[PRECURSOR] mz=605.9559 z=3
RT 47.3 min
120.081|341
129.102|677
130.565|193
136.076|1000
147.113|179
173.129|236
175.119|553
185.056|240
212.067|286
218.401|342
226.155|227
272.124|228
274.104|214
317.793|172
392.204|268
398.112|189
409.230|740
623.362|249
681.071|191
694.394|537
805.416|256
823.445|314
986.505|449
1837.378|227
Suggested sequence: DNDTGDVLYEATLPHR [90%]
Matched intensity: 58%
Neutral mass: 1814.846 Da
Peptide ends: one end was not made by the enzyme
Residues whose order the peaks leave open: D1-L8, T12-L13, P14-H15
Assignments: 175.12 (y(1)), 409.23 (y(3)), 623.36 (y(5)), 694.39 (y(6)), 823.45 (y(7)), 986.51 (y(8)), 392.20 (y(3)-NH3), 212.07 (b(2)-H2O), 272.12 (internal GDV), 274.10 (internal DTG), 136.08 (Y immonium)

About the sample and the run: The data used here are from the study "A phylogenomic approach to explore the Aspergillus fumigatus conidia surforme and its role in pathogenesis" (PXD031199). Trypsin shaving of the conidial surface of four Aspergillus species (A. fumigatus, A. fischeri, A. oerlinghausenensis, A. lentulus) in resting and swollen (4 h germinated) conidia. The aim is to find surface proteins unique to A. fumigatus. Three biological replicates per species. The sample: material: conidial surface peptides (trypsin shaving); medium: potato dextrose agar. Peptides were generated by digestion with trypsin. Data were collected on Q Exactive HF.